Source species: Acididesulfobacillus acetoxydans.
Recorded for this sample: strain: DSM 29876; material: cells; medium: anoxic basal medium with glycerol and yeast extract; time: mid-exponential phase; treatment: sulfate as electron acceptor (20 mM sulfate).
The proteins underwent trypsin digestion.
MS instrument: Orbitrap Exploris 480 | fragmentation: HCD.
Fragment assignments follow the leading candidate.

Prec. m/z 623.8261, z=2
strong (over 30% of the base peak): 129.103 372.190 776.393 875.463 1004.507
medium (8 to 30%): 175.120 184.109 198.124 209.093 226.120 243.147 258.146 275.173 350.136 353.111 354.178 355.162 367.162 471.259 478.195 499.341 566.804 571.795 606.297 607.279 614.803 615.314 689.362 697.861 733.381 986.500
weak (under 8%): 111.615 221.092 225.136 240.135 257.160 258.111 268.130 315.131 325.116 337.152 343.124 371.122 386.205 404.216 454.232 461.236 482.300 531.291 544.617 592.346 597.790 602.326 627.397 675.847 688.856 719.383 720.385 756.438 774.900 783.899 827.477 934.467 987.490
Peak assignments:
y9: 1004.507
y8: 875.463
y7: 776.393
b3: 372.190
p-NH3++: 615.314
b2-NH3: 226.120
b2: 243.147
y1: 175.120
y6: 689.362
y10++: 566.804
b3-H2O: 354.178
b4: 471.259
internal-KE: 258.146
b3-NH3: 355.162
y9-H2O: 986.500
y3-NH3: 386.205
y5: 602.326
internal-KE-H2O: 240.135
b2-H2O: 225.136
b4-NH3: 454.232
y4: 531.291
Likeliest peptide: NKEVSSAQIDR (prob. 99%)
Mass error: +5.1 ppm; Intensity explained: 57%; Cleavages seen: 8 of 10; From protein: Isoprenyl transferase (DEACI_1765, A0A8S0X6I5); Residues: 9-19; Measured neutral mass: 1245.638 Da; Residues whose order the peaks leave open: Q8-D10